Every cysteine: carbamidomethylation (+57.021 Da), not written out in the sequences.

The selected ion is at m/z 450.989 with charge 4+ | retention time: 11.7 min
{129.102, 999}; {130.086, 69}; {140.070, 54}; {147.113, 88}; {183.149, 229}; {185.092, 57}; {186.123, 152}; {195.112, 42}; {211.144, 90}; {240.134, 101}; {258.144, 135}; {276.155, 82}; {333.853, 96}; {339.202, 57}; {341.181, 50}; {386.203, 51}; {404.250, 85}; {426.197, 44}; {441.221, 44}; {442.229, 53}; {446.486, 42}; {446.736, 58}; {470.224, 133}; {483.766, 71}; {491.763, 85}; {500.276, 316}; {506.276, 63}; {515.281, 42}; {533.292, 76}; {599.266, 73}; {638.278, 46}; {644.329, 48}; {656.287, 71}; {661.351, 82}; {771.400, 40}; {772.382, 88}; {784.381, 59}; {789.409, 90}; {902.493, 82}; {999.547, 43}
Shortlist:
1) ETKEEGKPLQQEKEK (99%)
Modified residues: none | Formula: C76H129N21O29 | Share of listed intensity explained: 87% | Backbone bonds with an ion: 8 of 14 | Protein: Neurofilament medium polypeptide (NEFM, P07197) | Residues: 760-774 | Organism: Homo sapiens | Stretches of unproven order: E1-K7
Interpreted peaks: 129.102 [y1-H2O], 130.086 [y1-NH3], 147.113 [y1], 183.149 [internal-PL-CO], 186.123 [internal-GK], 211.144 [internal-PL], 258.144 [y2-H2O], 276.155 [y2], 333.853 [y8(3+)], 339.202 [internal-PLQ], 341.181 [b3-H2O], 386.203 [y6-H2O(2+)], 404.250 [y3], 441.221 [b8-H2O(2+)], 446.486 [prec-H2O(4+)], 446.736 [prec-NH3(4+)], 470.224 [b4-H2O], 491.763 [y8-NH3(2+)], 500.276 [y8(2+)], 515.281 [y4-H2O], 533.292 [y4], 599.266 [b5-H2O], 644.329 [y5-NH3], 656.287 [b6-H2O], 661.351 [y5], 771.400 [y6-H2O], 772.382 [y6-NH3], 784.381 [b7-H2O], 789.409 [y6], 902.493 [y7], 999.547 [y8]

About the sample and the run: The origin of the sample is Homo sapiens. Sample conditions: clinical group: histologically normal; time: adult; material: spinal cord; extract: SDS-PAGE gel protein fractionation; method: gel fractionation, LTQ Orbitrap Elite; fraction: 06. Proteolytic enzyme: trypsin. Acquired with HCD fragmentation.